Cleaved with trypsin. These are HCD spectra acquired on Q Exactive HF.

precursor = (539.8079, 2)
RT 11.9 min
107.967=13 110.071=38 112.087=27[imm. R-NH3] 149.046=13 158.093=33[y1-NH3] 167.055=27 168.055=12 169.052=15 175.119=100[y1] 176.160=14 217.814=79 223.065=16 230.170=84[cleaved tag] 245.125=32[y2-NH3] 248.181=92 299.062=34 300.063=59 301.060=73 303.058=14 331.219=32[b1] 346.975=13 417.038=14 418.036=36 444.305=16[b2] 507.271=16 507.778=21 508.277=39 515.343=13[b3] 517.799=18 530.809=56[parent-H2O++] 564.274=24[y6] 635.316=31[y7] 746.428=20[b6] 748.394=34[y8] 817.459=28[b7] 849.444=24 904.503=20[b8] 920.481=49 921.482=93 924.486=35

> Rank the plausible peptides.
(+229.16)-TLAGSSASR
P(correct): 99%

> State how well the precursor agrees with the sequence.
Calc. m/z 539.8063, error +2.9 ppm.

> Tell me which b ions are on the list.
b1, b2, b3, b6, b7 and b8.

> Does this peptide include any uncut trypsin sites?
No, none.

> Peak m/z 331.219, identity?
The annotation at m/z 331.219 is b1, which stands for the first residue (T), charge 1+.